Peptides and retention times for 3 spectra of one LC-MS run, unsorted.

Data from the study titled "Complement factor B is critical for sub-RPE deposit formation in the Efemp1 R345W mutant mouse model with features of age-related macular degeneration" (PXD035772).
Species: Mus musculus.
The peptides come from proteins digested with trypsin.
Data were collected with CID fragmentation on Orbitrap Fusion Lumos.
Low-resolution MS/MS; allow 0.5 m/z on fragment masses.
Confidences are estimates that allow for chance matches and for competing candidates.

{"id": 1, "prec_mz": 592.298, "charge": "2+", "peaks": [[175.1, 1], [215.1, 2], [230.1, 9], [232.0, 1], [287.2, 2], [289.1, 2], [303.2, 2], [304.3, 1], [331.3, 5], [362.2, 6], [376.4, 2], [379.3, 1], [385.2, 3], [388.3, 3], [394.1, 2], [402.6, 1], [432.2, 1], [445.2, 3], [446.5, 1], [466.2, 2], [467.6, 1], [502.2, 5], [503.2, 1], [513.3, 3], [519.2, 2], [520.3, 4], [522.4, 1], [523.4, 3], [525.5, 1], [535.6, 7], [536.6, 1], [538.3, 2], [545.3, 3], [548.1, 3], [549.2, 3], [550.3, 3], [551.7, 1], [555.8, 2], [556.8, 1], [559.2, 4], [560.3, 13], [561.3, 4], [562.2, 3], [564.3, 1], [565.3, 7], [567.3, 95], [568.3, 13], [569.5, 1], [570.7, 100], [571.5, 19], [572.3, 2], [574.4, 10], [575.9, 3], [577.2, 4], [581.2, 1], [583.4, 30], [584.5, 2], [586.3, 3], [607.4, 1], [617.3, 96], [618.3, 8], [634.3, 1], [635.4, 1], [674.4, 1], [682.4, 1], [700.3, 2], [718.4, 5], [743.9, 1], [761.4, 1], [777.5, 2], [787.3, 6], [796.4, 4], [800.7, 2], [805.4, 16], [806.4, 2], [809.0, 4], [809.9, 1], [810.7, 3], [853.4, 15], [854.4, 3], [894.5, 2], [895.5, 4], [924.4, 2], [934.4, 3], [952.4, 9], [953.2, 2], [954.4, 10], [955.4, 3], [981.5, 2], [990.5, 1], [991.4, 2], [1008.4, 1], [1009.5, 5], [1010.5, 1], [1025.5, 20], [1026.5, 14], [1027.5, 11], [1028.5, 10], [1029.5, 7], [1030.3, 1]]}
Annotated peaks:
ion	m/z
y4	466.2
y5	567.3
y8	796.4
y9	853.4
b1	331.3
b2	388.3
b3	445.2
b4	502.2
b5	617.3
b6	718.4
b7	805.4
b8	952.4
b9	1009.5
y3-NH3	362.2
b7-H2O	787.3
b8-H2O	934.4
a1	303.2
a8	924.4
precursor-H2O++	583.4
b4 isotope	503.2
y5 isotope	568.3
b5 isotope	618.3
b7 isotope	806.4
y9 isotope	854.4
b9 isotope	1010.5
Candidate: [+229.1629]-TGGGDTSFGR (0.99)
Retention time: 25.4 min

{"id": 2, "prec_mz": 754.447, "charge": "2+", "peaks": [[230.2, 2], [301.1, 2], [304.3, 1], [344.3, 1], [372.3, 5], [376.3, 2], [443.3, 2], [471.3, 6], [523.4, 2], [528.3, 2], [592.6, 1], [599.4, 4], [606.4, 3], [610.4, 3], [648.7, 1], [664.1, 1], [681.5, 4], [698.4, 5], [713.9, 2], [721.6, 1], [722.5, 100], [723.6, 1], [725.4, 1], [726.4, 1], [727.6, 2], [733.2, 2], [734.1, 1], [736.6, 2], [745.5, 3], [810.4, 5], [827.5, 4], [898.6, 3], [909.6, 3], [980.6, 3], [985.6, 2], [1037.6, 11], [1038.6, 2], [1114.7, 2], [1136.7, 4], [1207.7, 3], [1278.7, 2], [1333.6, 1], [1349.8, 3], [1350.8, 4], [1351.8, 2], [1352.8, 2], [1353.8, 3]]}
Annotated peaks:
ion	m/z
y1	376.3
y2	523.4
y3	610.4
y4	681.5
y5	810.4
y6	909.6
y7	980.6
y8	1037.6
y9	1136.7
y10	1207.7
b1	301.1
b2	372.3
b3	471.3
b4	528.3
b5	599.4
b6	698.4
b7	827.5
b8	898.6
b9	985.6
b10-H2O	1114.7
a2	344.3
a3	443.3
precursor-H2O++	745.5
y8 isotope	1038.6
Candidate: [+229.1629]-AAVGAVEASFK[+229.1629] (0.99)
Retention time: 130.8 min

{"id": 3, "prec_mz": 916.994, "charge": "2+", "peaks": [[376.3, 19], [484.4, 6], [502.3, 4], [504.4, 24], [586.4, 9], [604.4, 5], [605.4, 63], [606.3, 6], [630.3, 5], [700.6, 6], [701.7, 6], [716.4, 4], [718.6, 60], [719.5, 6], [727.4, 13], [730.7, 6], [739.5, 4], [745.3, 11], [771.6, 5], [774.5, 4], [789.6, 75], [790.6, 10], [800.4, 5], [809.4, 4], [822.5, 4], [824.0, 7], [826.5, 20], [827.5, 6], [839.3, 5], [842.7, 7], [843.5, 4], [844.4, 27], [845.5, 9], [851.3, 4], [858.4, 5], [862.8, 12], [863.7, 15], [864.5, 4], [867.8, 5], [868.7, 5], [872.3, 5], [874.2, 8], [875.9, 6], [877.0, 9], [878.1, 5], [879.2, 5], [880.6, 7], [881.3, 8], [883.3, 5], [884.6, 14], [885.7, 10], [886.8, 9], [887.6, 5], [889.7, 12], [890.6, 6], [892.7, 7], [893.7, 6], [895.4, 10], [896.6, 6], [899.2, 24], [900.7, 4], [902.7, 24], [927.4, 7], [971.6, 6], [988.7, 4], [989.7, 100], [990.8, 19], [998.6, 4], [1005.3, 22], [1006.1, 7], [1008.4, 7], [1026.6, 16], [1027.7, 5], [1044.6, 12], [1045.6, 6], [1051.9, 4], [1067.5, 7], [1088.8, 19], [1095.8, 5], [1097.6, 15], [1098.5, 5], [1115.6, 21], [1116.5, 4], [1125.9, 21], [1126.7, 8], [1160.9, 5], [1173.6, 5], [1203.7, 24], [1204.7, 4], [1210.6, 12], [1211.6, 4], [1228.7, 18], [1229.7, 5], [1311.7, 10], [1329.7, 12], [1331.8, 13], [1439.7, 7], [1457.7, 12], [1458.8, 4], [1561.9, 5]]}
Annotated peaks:
ion	m/z
y1	376.3
y2	504.4
y3	605.4
y4	718.6
y5	789.6
y6	902.7
y7	989.7
y8	1088.8
y9	1203.7
y10	1331.8
y13++	824.0
b5	502.3
b6	630.3
b7	745.3
b8	844.4
b10	1044.6
b11	1115.6
b12	1228.7
b13	1329.7
b14	1457.7
y4-H2O	700.6
y5-H2O	771.6
y6-H2O	884.6
y7-H2O	971.6
b5-H2O	484.4
b7-H2O	727.4
b8-H2O	826.5
b10-H2O	1026.6
b11-H2O	1097.6
b12-H2O	1210.6
b13-H2O	1311.7
b14-H2O	1439.7
y3 isotope	606.3
y4 isotope	719.5
y5 isotope	790.6
b8 isotope	845.5
y6-H2O isotope	885.7
y7 isotope	990.8
b10-H2O isotope	1027.7
b10 isotope	1045.6
b11 isotope	1116.5
y9 isotope	1204.7
b12 isotope	1229.7
b14 isotope	1458.8
Candidate: SVEDAQDVSLALTQK[+229.1629] (0.99)
Retention time: 129.8 min